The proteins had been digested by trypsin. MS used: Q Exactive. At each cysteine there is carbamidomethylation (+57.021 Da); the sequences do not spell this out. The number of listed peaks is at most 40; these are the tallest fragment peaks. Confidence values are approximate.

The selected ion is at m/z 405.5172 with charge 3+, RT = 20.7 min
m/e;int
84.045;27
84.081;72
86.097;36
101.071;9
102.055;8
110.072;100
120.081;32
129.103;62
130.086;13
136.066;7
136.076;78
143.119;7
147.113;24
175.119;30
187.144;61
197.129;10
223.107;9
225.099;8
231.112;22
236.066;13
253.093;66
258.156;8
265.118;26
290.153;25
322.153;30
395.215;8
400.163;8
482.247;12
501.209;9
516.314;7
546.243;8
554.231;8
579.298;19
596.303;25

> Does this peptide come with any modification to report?
Yes. What should be reported: oxidation on M9.

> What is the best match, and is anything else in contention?
DHFTAPSHM[+15.9949]R, confident, 99%

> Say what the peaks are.
imm(H): 110.072
imm(F): 120.081
y1: 175.119
a2: 225.099
b2: 253.093
y2-CH4SO: 258.156
y2: 322.153
y3-CH4SO: 395.215
b3: 400.163
y4-CH4SO: 482.247
b4: 501.209
y4: 546.243
b5-H2O: 554.231
y5-CH4SO: 579.298

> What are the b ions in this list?
b2, b3 and b4.